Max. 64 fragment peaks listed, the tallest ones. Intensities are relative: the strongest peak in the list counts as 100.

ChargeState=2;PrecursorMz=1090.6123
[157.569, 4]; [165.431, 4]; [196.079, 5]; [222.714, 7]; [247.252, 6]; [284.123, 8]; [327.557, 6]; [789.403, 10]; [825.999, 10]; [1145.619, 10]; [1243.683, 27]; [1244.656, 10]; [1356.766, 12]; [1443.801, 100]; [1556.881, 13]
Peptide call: VQGPELISLVELILAEAETR
P(correct): 90%
Runners-up: none in contention
Calculated mass: 2179.2100 Da
Error: +0.0 ppm
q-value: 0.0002
Protein: Integrator complex subunit 1 (INTS1, Q8N201)
Taxon: Homo sapiens
Neutral mass: 2179.210 Da
Order not fixed by the main ion series: V1-L6, V10-I13, L14-R20
Peak annotations: y7 (789.403), y11 (1243.683), y12 +L (1356.766), y13 +S (1443.801), y14 +I (1556.881), internal GPE (284.123)

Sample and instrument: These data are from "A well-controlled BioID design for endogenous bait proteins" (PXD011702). Taxonomy: Homo sapiens. Conditions of this sample: strain: HCT116; material: cells; treatment: doxorubicin and biotin; dose: doxorubicin 1 µM; biotin 50 µM; time: 24 h; medium: McCoy's 5A with dialyzed FBS; extract: streptavidin enrichment of biotinylated proteins. Protein digestion was performed with trypsin. Note that the instrument was Q Exactive. Multiply charged fragments may be listed at their singly charged m/z, since the data were charge-deconvoluted.